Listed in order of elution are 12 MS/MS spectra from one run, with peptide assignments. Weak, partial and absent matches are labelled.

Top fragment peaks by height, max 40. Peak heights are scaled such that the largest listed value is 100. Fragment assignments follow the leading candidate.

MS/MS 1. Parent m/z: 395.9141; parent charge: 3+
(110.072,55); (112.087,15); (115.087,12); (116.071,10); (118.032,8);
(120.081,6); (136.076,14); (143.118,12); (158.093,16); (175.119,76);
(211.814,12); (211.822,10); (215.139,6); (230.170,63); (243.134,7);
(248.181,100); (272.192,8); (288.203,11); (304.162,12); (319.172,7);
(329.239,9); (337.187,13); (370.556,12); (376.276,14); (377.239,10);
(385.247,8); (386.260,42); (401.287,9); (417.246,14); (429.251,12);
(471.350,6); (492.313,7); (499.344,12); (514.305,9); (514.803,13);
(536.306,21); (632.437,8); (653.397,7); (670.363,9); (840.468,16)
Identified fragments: y1+ = 175.119, cleaved tag = 230.170, b2+ = 386.260, y7-NH3+ = 840.468, y1-NH3+ = 158.093, Imm-R-NH3 = 112.087, y3+ = 417.246, y7++ = 429.251, b3+ = 499.344, y2+ = 304.162, y5-NH3+ = 670.363, b1+ = 329.239, b5++ = 385.247, a3+ = 471.350
Proposed sequence: [TMT6plex]-VGLNRLER, 99%
Matched intensity: 44%; Neutral mass: 1184.720 Da

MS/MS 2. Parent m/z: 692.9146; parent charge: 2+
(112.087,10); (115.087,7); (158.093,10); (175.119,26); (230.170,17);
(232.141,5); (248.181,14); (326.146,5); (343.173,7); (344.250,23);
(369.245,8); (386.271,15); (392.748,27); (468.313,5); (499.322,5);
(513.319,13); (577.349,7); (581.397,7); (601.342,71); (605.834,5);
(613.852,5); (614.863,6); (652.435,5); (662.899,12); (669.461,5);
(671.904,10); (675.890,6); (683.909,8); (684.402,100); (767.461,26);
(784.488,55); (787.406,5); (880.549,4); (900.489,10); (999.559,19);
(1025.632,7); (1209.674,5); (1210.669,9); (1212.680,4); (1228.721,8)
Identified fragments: p-NH3++ = 684.402, y5+ = 601.342, b5+ = 784.488, b5++ = 392.748, b5-NH3+ = 767.461, y1+ = 175.119, y9+ = 999.559, cleaved tag = 230.170, b1+ = 386.271, b7++ = 513.319, y1-NH3+ = 158.093, Imm-R-NH3 = 112.087, y8+ = 900.489, p-H2O++ = 683.909, b8++ = 577.349, b7+ = 1025.632, y3-NH3+ = 343.173, b3-NH3+ = 581.397, b4+ = 669.461, y7+ = 787.406, b2-NH3+ = 468.313, y2+ = 232.141, b4-NH3+ = 652.435, b6-NH3+ = 880.549
Proposed sequence: [TMT6plex]-RVLADIQQGR, 99%
Matched intensity: 78%; Neutral mass: 1383.815 Da

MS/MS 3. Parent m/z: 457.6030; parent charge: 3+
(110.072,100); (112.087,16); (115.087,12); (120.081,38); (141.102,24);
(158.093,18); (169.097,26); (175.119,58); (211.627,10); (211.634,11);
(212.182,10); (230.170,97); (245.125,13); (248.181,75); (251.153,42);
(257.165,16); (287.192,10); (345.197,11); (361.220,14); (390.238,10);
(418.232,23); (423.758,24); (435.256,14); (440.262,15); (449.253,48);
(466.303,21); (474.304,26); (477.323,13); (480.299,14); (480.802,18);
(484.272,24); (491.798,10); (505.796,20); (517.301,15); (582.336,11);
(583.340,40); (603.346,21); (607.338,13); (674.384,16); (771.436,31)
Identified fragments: cleaved tag = 230.170, y1+ = 175.119, b6++ = 449.253, b2++ = 251.153, b3-NH3+ = 583.340, y7+ = 771.436, y4+ = 474.304, b2-NH3+ = 484.272, y5+ = 603.346, b7++ = 505.796, y1-NH3+ = 158.093, y6+ = 674.384, Imm-R-NH3 = 112.087, y3+ = 361.220, y2-NH3+ = 245.125, b1+ = 345.197
Proposed sequence: [TMT6plex]-DRVPAELVSR, 99%
Matched intensity: 48%; Neutral mass: 1369.787 Da

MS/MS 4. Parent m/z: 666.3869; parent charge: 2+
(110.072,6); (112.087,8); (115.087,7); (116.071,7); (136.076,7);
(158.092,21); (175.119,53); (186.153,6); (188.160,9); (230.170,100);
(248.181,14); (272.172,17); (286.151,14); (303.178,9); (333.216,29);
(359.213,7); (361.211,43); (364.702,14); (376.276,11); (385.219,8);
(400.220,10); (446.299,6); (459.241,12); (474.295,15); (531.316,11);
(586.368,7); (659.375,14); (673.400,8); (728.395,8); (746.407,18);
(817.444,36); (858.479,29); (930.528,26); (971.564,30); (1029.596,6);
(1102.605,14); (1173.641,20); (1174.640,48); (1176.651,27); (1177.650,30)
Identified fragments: cleaved tag = 230.170, y1+ = 175.119, b1+ = 361.211, b6+ = 817.444, y10+ = 971.564, a1+ = 333.216, y9+ = 858.479, b7+ = 930.528, y1-NH3+ = 158.092, b5+ = 746.407, b2+ = 474.295, y3-NH3+ = 286.151, b4+ = 659.375, b3+ = 531.316, int(QSAL) = 400.220, y3+ = 303.178, y7+ = 673.400, y4-NH3+ = 385.219, Imm-R-NH3 = 112.087, b5-H2O+ = 728.395, y6+ = 586.368, a2+ = 446.299, b8+ = 1029.596
Proposed sequence: [TMT6plex]-MLGQSALVGAR, 99%
Matched intensity: 66%; Neutral mass: 1330.759 Da

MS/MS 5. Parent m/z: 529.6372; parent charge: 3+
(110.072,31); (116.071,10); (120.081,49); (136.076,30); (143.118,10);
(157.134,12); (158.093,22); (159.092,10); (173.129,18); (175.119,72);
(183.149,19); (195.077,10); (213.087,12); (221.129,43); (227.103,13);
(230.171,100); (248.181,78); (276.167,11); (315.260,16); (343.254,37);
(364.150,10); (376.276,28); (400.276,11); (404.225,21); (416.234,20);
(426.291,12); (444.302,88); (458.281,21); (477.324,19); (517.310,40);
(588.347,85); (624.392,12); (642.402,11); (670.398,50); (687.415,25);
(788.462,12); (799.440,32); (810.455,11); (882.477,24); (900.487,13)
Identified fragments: cleaved tag = 230.171, b2+ = 444.302, y5+ = 588.347, y1+ = 175.119, b4+ = 670.398, y4+ = 517.310, b1+ = 343.254, b5+ = 799.440, y6+ = 687.415, b6-H2O+ = 882.477, y1-NH3+ = 158.093, y3+ = 404.225, a1+ = 315.260, b6+ = 900.487, int(PE) = 227.103, y7+ = 788.462, b2-H2O+ = 426.291, a4+ = 642.402, y2+ = 276.167
Proposed sequence: [TMT6plex]-ITPEETVAIQTR, 99%
Matched intensity: 60%; Neutral mass: 1585.890 Da

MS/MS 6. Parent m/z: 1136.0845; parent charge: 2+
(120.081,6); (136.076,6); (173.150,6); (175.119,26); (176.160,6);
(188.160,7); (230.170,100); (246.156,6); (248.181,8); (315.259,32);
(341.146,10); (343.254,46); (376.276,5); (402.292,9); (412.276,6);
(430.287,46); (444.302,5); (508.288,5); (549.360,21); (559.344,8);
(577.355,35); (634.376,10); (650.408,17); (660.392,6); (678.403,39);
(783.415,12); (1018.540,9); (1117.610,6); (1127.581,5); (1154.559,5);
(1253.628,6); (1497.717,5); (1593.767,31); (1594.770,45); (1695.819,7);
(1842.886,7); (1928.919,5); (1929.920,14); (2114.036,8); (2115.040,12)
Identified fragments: cleaved tag = 230.170, b2+ = 430.287, b1+ = 343.254, y14+ M+1 = 1594.770, b4+ = 678.403, b3+ = 577.355, a1+ = 315.259, y14+ = 1593.767, y1+ = 175.119, a3+ = 549.360, a4+ = 650.408, y6+ = 783.415, int(PGGE) = 341.146, a2+ = 402.292, b8+ = 1018.540, b3-H2O+ = 559.344, y2+ = 246.156, b4-H2O+ = 660.392, y10+ = 1253.628, Imm-F = 120.081, b9+ = 1117.610, Imm-Y = 136.076, b2-H2O+ = 412.276, y17+ = 1928.919, y9+ = 1154.559, y4+ = 508.288, p-NH3++ = 1127.581
Proposed sequence: [TMT6plex]-LSFTPGGEVNQEQFYVAR, 99%
Matched intensity: 85%; Neutral mass: 2270.154 Da

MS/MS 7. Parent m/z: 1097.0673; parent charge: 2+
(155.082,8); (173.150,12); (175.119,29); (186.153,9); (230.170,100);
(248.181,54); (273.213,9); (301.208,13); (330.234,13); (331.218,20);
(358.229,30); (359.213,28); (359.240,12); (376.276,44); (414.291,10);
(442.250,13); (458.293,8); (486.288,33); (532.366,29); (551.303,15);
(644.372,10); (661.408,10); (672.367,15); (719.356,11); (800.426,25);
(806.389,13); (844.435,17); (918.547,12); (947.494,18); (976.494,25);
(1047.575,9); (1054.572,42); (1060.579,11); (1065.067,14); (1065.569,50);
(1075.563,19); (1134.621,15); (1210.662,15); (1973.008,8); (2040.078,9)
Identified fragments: cleaved tag = 230.170, y10+ = 1054.572, y1+ = 175.119, b1+ = 359.213, b7-CH4SO+ = 976.494, a1+ = 331.218, b8-CH4SO+ = 1075.563, y8+ = 844.435, y12+ = 1210.662, p-CH4SO++ = 1065.067, b2-CH4SO+ = 442.250, b5-CH4SO+ = 806.389, y3+ = 359.240, b4-CH4SO+ = 719.356
Proposed sequence: [TMT6plex]-EM[Oxidation]YNSLGVPLPGMAEAIR, 90%
Matched intensity: 43%; Neutral mass: 2192.120 Da

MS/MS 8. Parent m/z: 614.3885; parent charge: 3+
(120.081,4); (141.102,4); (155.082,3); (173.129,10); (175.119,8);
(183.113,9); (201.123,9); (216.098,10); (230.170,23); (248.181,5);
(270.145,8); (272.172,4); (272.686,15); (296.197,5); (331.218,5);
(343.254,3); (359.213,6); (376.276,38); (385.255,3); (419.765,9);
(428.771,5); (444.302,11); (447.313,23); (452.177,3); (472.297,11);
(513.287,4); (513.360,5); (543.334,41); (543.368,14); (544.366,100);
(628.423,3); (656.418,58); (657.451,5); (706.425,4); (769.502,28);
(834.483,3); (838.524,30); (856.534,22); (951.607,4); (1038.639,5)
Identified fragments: y3+ = 544.366, b4+ = 656.418, b3+ = 543.334, y1+ = 376.276, b6-H2O+ = 838.524, b5+ = 769.502, y2+ = 447.313, cleaved tag = 230.170, b6+ = 856.534, y3++ = 272.686, b2+ = 472.297, a2+ = 444.302, int(SQ) = 216.098, int(LS-CO) = 173.129, int(LS-H2O) = 183.113, int(LS) = 201.123, b1+ = 359.213, a1+ = 331.218, y4+ = 657.451, b8-H2O+ = 1038.639, b7-H2O+ = 951.607, a4+ = 628.423
Proposed sequence: [TMT6plex]-ELALLSLSQLPAK[TMT6plex], 99%
Matched intensity: 83%; Neutral mass: 1840.144 Da

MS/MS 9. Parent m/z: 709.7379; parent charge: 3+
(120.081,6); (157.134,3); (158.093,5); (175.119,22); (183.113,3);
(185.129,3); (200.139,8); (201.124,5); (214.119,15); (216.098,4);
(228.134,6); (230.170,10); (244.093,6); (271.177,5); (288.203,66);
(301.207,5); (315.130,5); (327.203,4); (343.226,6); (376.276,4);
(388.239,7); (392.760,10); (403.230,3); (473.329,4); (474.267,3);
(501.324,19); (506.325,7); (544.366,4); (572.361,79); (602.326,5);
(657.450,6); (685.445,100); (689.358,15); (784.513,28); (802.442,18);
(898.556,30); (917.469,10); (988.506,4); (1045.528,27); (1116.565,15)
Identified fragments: b5+ = 685.445, b4+ = 572.361, y2+ = 288.203, b7+ = 898.556, b6+ = 784.513, y10+ = 1045.528, y1+ = 175.119, b3+ = 501.324, y7+ = 802.442, int(VN) = 214.119, y6+ = 689.358, y11+ = 1116.565, y8+ = 917.469, cleaved tag = 230.170, int(NL-CO) = 200.139, b2+ = 388.239, int(NL) = 228.134, int(GAD) = 244.093, a5+ = 657.450, int(SL) = 201.124, y5+ = 602.326, y1-NH3+ = 158.093, int(QAD) = 315.130, y2-NH3+ = 271.177, b1+ = 301.207, a3+ = 473.329, int(LVN) = 327.203, y9+ = 988.506, a4+ = 544.366, int(SQ) = 216.098, y3+ = 403.230, int(LA) = 185.129, y4+ = 474.267, int(SL-H2O) = 183.113, int(LA-CO) = 157.134
Proposed sequence: [TMT6plex]-ASLALVNLAGADLSQADLR, 99%
Matched intensity: 94%; Neutral mass: 2126.192 Da

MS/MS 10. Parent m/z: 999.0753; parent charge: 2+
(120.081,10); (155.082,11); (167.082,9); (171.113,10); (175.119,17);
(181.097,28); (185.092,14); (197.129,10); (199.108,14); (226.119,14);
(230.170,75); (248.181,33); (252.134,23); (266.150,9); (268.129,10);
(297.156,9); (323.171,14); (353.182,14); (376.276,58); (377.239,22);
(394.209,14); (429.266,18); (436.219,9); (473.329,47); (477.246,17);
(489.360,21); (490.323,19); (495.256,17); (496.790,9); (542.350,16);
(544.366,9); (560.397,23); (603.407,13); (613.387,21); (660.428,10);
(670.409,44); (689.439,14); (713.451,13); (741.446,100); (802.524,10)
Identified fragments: cleaved tag = 230.170, y1+ = 376.276, y2+ = 473.329, b1+ = 377.239, b2+ = 490.323, b3+ = 603.407, b4+ = 660.428, Imm-F = 120.081, y3+ = 544.366
Proposed sequence: [TMT6plex]-FLLGFSEESLTAPK[TMT6plex], 99%
Matched intensity: 31%; Neutral mass: 1996.136 Da
Probably mixed in: [TMT6plex]-AQLAGAPTATTALPPGAATPVSVSQPSTVDAELEALK[TMT6plex] (4+, m/z 998.05): b2+ = 429.266, y2+ = 489.360, b3+ = 542.350, y3+ = 560.397, b4+ = 613.387, b5+ = 670.409, y4+ = 689.439, b6+ = 741.446, y5+ = 802.524

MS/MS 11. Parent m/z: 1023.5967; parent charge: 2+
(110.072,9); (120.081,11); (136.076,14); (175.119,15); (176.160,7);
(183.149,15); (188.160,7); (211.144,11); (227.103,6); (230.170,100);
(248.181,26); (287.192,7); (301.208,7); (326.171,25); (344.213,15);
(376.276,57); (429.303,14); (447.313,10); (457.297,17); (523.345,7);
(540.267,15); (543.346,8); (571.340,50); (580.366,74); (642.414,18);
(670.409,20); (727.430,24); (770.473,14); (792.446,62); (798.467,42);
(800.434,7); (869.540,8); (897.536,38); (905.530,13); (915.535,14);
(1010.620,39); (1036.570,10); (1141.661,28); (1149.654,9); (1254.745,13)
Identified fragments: cleaved tag = 230.170, y3+ = 580.366, y5+ = 792.446, y1+ = 376.276, b4+ = 571.340, b7+ = 798.467, b9+ = 1010.620, b8+ = 897.536, b10+ = 1141.661, int(LPD) = 326.171, b6+ = 727.430, b5+ = 670.409, a5+ = 642.414, b3+ = 457.297, int(LP-CO) = 183.149, b2+ = 344.213, a7+ = 770.473, a3+ = 429.303, y6+ = 905.530, b11+ = 1254.745, Imm-F = 120.081, int(LP) = 211.144, y7+ = 1036.570, y8+ = 1149.654, a8+ = 869.540, a4+ = 543.346, b1+ = 287.192, y2+ = 523.345
Proposed sequence: [TMT6plex]-GGLNVGAVLMLPDGFK[TMT6plex], 99%
Matched intensity: 85%; Neutral mass: 2045.179 Da

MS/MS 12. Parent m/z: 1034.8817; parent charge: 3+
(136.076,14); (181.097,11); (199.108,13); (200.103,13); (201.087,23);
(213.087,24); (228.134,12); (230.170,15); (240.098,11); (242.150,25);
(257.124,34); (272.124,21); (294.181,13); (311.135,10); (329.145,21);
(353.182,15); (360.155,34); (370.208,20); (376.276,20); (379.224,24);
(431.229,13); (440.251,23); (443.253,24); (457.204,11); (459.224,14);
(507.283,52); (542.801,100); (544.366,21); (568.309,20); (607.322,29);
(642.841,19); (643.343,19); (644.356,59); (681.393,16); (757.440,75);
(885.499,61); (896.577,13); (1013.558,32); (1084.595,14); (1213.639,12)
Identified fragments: b5+ = 757.440, b6+ = 885.499, b4+ = 644.356, int(PDF) = 360.155, b7+ = 1013.558, int(AAV) = 242.150, int(PTLQ) = 440.251, int(AEA) = 272.124, int(QAE) = 329.145, int(QIQ) = 370.208, int(PTLQQ) = 568.309, int(PTLQQL) = 681.393, cleaved tag = 230.170, Imm-Y = 136.076, b8+ = 1084.595, int(PDFV) = 459.224, b9+ = 1213.639, int(QQAE) = 457.204, int(QAE-H2O) = 311.135
Proposed sequence: [TMT6plex]-GQTQIQQAEAAAVSYPDFVPTLQQLLG, 60%
Neutral mass: 3101.623 Da

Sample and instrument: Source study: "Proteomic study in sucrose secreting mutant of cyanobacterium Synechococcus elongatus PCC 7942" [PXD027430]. Source organism: Synechococcus elongatus PCC 7942 = FACHB-805. Conditions of this sample: strain: PCC 7942. The digest was prepared with trypsin. The peptides were measured on Q Exactive HF.